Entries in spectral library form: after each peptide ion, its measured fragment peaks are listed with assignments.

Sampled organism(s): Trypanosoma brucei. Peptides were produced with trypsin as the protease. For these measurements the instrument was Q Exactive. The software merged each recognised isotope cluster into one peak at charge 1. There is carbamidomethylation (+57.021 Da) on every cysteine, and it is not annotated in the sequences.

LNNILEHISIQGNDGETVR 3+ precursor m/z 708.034
101.072 [305] [immonium Q] 110.072 [373] [immonium H] 120.081 [957] 129.103 [276] 130.087 [119]
136.076 [400] 141.102 [80] 147.113 [259] 159.092 [87] 173.129 [129]
175.120 [588] [y1] 183.113 [241] 185.165 [582] 191.118 [489] 197.129 [76]
200.103 [179] 200.140 [220] [a2] 201.124 [146] 211.108 [190] [b2-NH3] 213.160 [199]
215.140 [114] 219.113 [162] 223.156 [105] 226.118 [111] 228.135 [690] [b2]
229.093 [114] 242.150 [139] 245.078 [113] 249.161 [216] 262.140 [126]
263.104 [139] 274.188 [481] [y2] 277.155 [97] 316.114 [139] 325.152 [95] [b3-NH3]
333.178 [219] 334.140 [100] 342.178 [417] [b3] 375.235 [173] [y3] 380.193 [270] [internal LEH]
393.215 [88] 407.230 [428] 419.245 [96] 427.270 [74] [a4] 446.262 [164]
455.263 [109] [b4] 479.224 [124] [y9-H2O 2+] 493.280 [135] [internal ILEH] 517.277 [102] 561.300 [931] [y5]
572.283 [88] 580.320 [84] 585.816 [73] 607.319 [115] 630.345 [250]
656.400 [620] 658.284 [103] 676.327 [511] [y6] 685.369 [178] 699.378 [77]
742.380 [102] 743.362 [84] 757.438 [978] 787.396 [165] 790.372 [303] [y7]
803.474 [92] 834.434 [319] 847.391 [999] [y8] 870.447 [84] 871.491 [152]
883.527 [95] 899.490 [109] 931.507 [210] 950.464 [168] 958.426 [280] [y9-NH3]
969.519 [83] 975.445 [270] [y9] 976.462 [106] 997.433 [187] 999.516 [84]
1005.010 [75] [y18 2+] 1016.557 [226] [b9-H2O] 1017.547 [96] [b9-NH3] 1030.568 [76] 1034.560 [107] [b9]
1049.541 [87] 1088.538 [98] [y10] 1102.615 [75] 1103.608 [93] 1113.619 [122]
1158.537 [140] [y11-NH3] 1175.568 [521] [y11] 1190.625 [110] 1191.611 [92] 1201.522 [465]
1288.656 [105] [y12] 1394.728 [205] 1412.747 [254] 1425.707 [215] [y13] 1894.969 [247] [y17]
ID confidence: secure, 99%

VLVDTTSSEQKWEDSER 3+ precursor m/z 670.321
101.072 [154] [immonium Q] 102.056 [68] [immonium E] 110.072 [142] 120.081 [352] 126.055 [50]
129.066 [89] 129.103 [263] 130.087 [56] 136.076 [272] 147.113 [65]
157.098 [416] 158.092 [48] [y1-NH3] 171.077 [62] 175.119 [434] [y1] 177.102 [65]
183.113 [78] 185.165 [837] [a2] 186.088 [93] 187.107 [47] 189.088 [57]
199.072 [62] 213.160 [544] [b2] 215.102 [49] 217.082 [57] 221.105 [62]
228.135 [143] 244.093 [120] 246.156 [67] 249.099 [163] 301.115 [127]
331.209 [130] 343.161 [198] 350.146 [92] 383.195 [80] 391.195 [184] [y3]
392.215 [83] 399.189 [66] 417.208 [67] 465.198 [43] 478.279 [194]
490.203 [76] 505.302 [78] 506.223 [103] [y4] 560.280 [195] 561.312 [201]
604.330 [50] 620.329 [55] 625.314 [301] 634.792 [143] 635.274 [163]
647.287 [54] [y10 2+] 659.352 [100] 660.384 [86] 661.337 [166] 692.813 [85]
693.305 [51] 724.382 [222] 733.419 [108] 740.377 [81] 747.417 [373]
794.838 [54] 811.415 [715] 821.341 [284] [y6] 832.492 [45] 841.353 [44]
846.495 [46] 875.403 [140] 910.491 [52] 922.437 [46] 932.498 [133]
933.516 [72] 934.486 [105] 939.475 [136] 949.442 [162] [y7] 990.554 [61]
996.496 [328] 1012.462 [118] 1047.533 [128] 1077.496 [110] [y8] 1091.617 [65]
1097.545 [106] 1111.527 [198] 1206.539 [68] [y9] 1239.577 [106] 1256.576 [288]
1286.583 [328] 1293.583 [61] [y10] 1325.712 [49] 1337.688 [275] 1380.606 [215] [y11]
1421.763 [53] 1481.651 [233] [y12] 1499.643 [98] 1582.703 [375] [y13] 1586.678 [222]
1679.719 [108] [y14-H2O] 1697.725 [696] [y14] 1778.794 [128] [y15-H2O] 1796.796 [999] [y15] 1909.875 [150] [y16]
ID confidence: secure, 99%

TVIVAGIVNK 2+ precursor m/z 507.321
101.071 [148] 102.055 [124] 110.072 [386] 115.087 [79] 120.081 [619]
127.087 [91] 129.103 [530] [y1-H2O] 130.065 [83] 130.087 [167] [y1-NH3] 136.076 [473]
143.118 [104] 147.113 [285] [y1] 155.082 [148] 158.092 [60] 159.077 [123]
159.092 [146] 166.061 [381] 171.113 [299] 171.149 [233] 173.129 [999] [a2]
175.119 [435] 183.149 [500] 185.165 [515] 187.072 [136] 199.108 [110]
199.144 [89] 199.181 [138] 200.139 [66] 201.124 [608] [b2] 207.113 [71]
211.144 [183] 213.160 [260] 217.134 [145] 218.151 [357] 219.150 [160]
226.119 [94] 233.129 [131] 235.107 [61] 242.150 [132] 245.129 [128]
261.156 [211] [y2] 270.178 [71] 279.145 [224] 302.150 [67] 304.162 [212]
313.225 [63] 314.206 [103] [b3] 333.176 [103] 341.219 [141] 345.193 [85]
360.225 [255] [y3] 362.172 [101] 378.211 [94] 433.208 [162] 444.260 [60]
447.224 [65] 472.254 [128] 473.315 [70] 480.248 [104] 503.295 [92]
514.298 [88] 530.331 [154] [y5] 560.304 [106] 561.301 [157] 571.327 [122]
579.313 [148] 601.369 [461] [y6] 623.277 [63] 634.334 [316] 642.318 [72]
650.353 [278] 662.348 [246] 670.296 [60] 688.362 [131] 700.432 [376] [y7]
708.349 [86] 733.402 [400] 755.423 [81] 767.348 [79] 781.393 [90]
789.400 [139] 799.407 [313] 801.449 [117] 802.469 [474] 813.405 [86]
813.537 [325] 846.488 [74] 866.452 [93] 910.463 [280] 915.552 [145]
928.453 [66] 993.534 [241] 1012.607 [66] 1039.484 [104] 1057.494 [93]
1186.534 [79] 1225.542 [110] 1243.555 [645] 1356.638 [293] 1455.703 [99]
ID confidence: secure, 99%